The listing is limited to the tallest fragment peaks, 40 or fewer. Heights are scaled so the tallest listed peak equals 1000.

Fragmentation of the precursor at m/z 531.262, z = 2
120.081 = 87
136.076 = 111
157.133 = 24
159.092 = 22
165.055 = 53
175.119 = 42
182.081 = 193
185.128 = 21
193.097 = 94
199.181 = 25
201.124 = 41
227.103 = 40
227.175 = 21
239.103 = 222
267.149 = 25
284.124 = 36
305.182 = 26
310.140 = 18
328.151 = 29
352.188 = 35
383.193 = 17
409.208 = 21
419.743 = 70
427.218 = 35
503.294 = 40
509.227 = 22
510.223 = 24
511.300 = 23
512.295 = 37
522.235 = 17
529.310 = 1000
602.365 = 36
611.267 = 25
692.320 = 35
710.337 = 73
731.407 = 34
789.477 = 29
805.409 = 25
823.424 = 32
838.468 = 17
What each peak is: 136.076: imm(Y) | 182.081: y1+ | 239.103: y2+ | 284.124: b3+ | 310.140: internal PET-H2O | 328.151: internal PET | 352.188: y3+ | 427.218: internal PETV | 510.223: b5+ | 611.267: b6+ | 692.320: b7-H2O+ | 710.337: b7+ | 805.409: b8-H2O+ | 823.424: b8+
Best candidate: GPEPETVIGY
How sure: secure
Modified residues: none
Formula: C48H72N10O17
Matched intensity: 32%
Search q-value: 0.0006
Protein's organism: Rattus norvegicus

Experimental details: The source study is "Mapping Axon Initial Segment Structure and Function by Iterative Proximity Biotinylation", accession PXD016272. Sample origin: Rattus norvegicus. Protein cleavage by trypsin. Fragmentation mode: HCD.